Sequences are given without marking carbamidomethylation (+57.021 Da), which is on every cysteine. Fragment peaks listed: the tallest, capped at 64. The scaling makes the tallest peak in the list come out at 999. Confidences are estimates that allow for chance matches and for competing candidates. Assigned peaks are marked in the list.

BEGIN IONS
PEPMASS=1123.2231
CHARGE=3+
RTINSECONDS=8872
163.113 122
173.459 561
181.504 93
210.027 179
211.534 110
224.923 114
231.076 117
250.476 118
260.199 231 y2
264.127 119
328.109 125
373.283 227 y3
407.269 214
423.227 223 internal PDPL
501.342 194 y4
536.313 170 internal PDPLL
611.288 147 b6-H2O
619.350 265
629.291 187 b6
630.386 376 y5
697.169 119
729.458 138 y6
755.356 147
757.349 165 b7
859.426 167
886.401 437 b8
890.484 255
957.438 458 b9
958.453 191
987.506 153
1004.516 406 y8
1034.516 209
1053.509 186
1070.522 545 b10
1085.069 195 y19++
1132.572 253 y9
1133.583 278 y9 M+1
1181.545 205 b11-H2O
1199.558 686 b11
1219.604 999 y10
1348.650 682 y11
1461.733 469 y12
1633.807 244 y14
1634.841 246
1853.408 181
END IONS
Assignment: DQGSQLQEALEPDPLLTALESQDCVEQLLK - very strong
Modifications: only the fixed ones; Molecular formula: C143H235N37O54S; Theoretical neutral mass: 3366.6501 Da; Explained intensity: 66%; Cleavages seen: 17 of 29; Source protein: Serine/threonine-protein phosphatase 6 regulatory subunit 2 (PPP6R2, O75170); Location: 224-253; Taxon: Homo sapiens; Measured neutral mass: 3366.647 Da; Residues whose order the peaks leave open: D1-L6, P12-L16, T17-A18, D23-C24, L29-K30

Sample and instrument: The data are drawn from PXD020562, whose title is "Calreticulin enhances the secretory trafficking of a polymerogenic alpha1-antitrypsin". Organism: Homo sapiens. Sample conditions: strain: Huh7.5; material: hepatoma cells; treatment: transfected with eYFP-ATZ; extract: GFP-Trap pull-down of eYFP-ATZ. Proteolysis: trypsin. Precursor fragmentation: HCD.